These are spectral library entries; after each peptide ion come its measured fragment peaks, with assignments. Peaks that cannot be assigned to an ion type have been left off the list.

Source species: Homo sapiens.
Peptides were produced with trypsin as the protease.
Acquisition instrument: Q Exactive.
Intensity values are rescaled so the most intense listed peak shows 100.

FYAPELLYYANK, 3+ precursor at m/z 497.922
(120.081 32) F immonium
(129.102 37) y(1)-H2O
(130.086 7) y(1)-NH3
(136.076 100) Y immonium
(147.113 9) y(1)
(169.097 7) int(AP)
(199.108 14) int(PE-CO)
(207.113 5) int(YA-CO)
(209.092 4) int(PE-H2O)
(227.103 46) int(PE)
(235.108 9) int(YA)
(243.134 4) int(EL)
(243.146 4) y(2)-H2O
(244.129 12) y(2)-NH3
(249.160 11) int(LY-CO)
(261.156 32) y(2)
(277.155 6) int(LY)
(283.144 19) a(2)
(298.140 14) int(APE)
(299.139 24) int(YY-CO)
(311.139 18) b(2)
(315.167 8) y(3)-NH3
(327.134 12) int(YY)
(332.193 31) y(3)
(340.187 27) int(PEL)
(382.177 11) b(3)
(398.170 5) int(YYA)
(411.224 4) int(APEL)
(495.256 31) y(4)
(580.278 5) a(5)
(608.273 8) b(5)
(658.319 36) y(5)
(693.361 7) a(6)
(721.356 5) b(6)
(771.403 9) y(6)
(884.486 3) y(7)
ID confidence: confident, 99%

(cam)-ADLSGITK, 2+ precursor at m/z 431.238
(129.102 39) y(1)-H2O
(130.086 24) y(1)-NH3
(143.118 12) int(GI-CO)
(147.113 49) y(1)
(171.113 7) int(GI)
(201.123 14) y(4)-NH3++
(215.140 8) int(IT)
(216.098 41) a(2)
(229.119 13) int(DL)
(230.150 31) y(2)-H2O
(240.135 12) int(LSG-H2O)
(244.093 65) b(2)
(248.161 100) y(2)
(258.145 21) int(LSG)
(343.235 12) y(3)-H2O
(359.193 16) int(SGIT)
(361.245 10) y(3)
(373.172 18) int(DLSG)
(418.266 35) y(4)
(505.298 99) y(5)
(600.375 8) y(6)-H2O
(618.383 96) y(6)
(733.409 65) y(7)
ID confidence: fairly confident, 85%